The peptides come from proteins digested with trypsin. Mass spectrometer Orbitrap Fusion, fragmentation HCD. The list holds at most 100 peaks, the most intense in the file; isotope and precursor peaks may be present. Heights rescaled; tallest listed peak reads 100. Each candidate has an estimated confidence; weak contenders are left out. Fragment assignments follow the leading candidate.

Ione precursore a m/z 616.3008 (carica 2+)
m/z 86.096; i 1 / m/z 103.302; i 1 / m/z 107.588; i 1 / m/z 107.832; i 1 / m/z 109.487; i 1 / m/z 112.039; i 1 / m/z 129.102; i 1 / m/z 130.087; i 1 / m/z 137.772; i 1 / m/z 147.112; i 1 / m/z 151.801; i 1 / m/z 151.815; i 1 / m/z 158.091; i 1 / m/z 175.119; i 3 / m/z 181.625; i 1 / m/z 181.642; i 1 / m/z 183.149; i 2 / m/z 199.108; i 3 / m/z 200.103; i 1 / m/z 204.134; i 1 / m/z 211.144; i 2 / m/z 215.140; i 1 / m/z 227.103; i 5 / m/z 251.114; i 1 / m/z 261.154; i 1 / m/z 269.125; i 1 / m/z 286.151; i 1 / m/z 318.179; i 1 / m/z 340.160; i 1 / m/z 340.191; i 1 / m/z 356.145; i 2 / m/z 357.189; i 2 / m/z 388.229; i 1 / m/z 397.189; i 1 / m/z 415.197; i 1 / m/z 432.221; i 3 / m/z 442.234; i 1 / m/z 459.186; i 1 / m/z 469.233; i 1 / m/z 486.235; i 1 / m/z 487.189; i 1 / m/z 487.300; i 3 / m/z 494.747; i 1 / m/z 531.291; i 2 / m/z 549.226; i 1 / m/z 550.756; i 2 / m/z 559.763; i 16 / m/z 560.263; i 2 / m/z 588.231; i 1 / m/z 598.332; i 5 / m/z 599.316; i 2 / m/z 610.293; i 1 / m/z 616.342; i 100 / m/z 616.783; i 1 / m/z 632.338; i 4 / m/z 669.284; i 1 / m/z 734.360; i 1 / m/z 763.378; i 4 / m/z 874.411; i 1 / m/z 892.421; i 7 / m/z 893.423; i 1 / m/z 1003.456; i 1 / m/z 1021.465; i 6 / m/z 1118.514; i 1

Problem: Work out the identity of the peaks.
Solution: 147.112 y1; 204.134 y2; 261.154 y3; 318.179 y4; 432.221 y5; 531.291 y6; 632.338 y7; 763.378 y8; 892.421 y9; 1021.465 y10; 1118.514 y11; 559.763 y11++; 211.144 b2; 340.191 b3; 469.233 b4; 129.102 y1-H2O; 130.087 y1-NH3; 415.197 y5-NH3; 874.411 y9-H2O; 1003.456 y10-H2O; 550.756 y11-H2O++; 183.149 a2; 199.108 internal PE-CO; 227.103 internal PE; 356.145 internal PEE; 487.189 internal PEEM; 588.231 internal PEEMT; 86.096 imm(L/I); 560.263 y11++ M+1; 893.423 y9 M+1

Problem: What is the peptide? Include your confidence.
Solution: LPEEMTVNGGGK
Match confidence: 99%